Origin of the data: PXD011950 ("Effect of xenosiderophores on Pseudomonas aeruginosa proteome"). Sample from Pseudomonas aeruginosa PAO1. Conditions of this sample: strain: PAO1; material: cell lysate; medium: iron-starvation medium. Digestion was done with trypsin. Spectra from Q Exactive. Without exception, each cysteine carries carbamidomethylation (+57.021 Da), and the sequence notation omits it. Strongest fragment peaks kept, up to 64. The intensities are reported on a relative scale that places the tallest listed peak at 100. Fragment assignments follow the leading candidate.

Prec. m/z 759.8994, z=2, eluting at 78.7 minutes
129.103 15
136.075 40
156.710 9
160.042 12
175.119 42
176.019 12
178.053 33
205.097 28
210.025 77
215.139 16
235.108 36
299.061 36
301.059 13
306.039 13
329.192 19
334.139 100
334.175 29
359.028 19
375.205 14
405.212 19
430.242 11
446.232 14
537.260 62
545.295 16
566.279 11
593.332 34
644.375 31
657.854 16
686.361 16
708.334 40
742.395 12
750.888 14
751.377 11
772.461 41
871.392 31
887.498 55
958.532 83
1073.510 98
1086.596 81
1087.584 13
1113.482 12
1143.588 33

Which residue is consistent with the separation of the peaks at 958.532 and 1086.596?
The gap amounts to 128.064; the matching residue is glutamine (Q) at residue mass 128.059.

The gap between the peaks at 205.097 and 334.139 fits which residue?
The gap comes to 129.042. The residue that fits is glutamate (E), residue mass 129.043.

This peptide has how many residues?
14 residues in total.

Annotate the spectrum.
175.12,y1
446.23,y4
545.30,y5
644.38,y6
772.46,y7
887.50,y8
958.53,y9
1086.60,y10
593.33,y11(2+)
657.85,y12(2+)
686.36,y13(2+)
205.10,b2
334.14,b3
750.89,p-H2O(2+)
751.38,p-NH3(2+)

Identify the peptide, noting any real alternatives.
#1 FGEVQADKVVEAAR (very high, 99%)

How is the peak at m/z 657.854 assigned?
m/z 657.854 is due to y12(2+), that is, the last 12 residues (EVQADKVVEAAR), charge 2+.

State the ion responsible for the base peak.
You are looking at b3 at m/z 334.139, which corresponds to the first 3 residues (FGE), charge 1+.

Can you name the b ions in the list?
b2 and b3.